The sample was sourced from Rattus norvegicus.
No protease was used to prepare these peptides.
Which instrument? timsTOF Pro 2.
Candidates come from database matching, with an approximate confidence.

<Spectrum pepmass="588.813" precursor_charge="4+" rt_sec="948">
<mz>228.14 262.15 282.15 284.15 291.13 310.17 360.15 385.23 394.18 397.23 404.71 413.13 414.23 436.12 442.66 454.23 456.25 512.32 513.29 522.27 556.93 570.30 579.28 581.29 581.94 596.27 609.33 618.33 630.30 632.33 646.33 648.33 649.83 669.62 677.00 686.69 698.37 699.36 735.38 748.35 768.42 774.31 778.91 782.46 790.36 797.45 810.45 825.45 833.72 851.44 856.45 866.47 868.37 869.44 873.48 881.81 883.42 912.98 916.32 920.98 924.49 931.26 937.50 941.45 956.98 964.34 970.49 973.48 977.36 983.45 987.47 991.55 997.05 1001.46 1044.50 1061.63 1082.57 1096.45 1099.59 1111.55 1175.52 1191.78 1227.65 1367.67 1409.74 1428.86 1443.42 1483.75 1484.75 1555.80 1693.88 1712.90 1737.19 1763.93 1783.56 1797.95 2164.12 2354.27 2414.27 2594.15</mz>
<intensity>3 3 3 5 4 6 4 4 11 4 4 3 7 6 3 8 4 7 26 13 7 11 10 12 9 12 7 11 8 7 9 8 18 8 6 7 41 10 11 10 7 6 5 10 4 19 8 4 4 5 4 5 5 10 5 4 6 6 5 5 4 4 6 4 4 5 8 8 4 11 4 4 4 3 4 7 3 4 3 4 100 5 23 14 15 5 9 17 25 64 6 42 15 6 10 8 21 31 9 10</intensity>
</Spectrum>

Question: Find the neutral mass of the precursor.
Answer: Neutral mass: 2351.223 Da; formula: (m/z − 1.00728) × 4.

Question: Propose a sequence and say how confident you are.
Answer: KEGVVQGVASVAEKTKEQASHLG, probability 99%

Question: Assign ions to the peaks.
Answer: {"y8": 869.44, "y9": 970.49, "y11": 1227.65, "y12(2+)": 649.83, "y13(2+)": 699.36, "y14": 1484.75, "y15": 1555.80, "y17(2+)": 856.45, "b4": 414.23, "b5": 513.29, "b7": 698.37, "b8": 797.45, "b15": 1483.75, "b21": 2164.12, "b21(2+)": 1082.57, "y17-H2O": 1693.88, "b9-NH3": 851.44, "b10-H2O": 937.50, "int GVA": 228.14}

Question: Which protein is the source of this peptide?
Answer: Beta-synuclein (Sncb, Q63754), residues 45 to 67.

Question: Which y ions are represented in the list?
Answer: y8, y9, y11, y12, y13, y14, y15 and y17.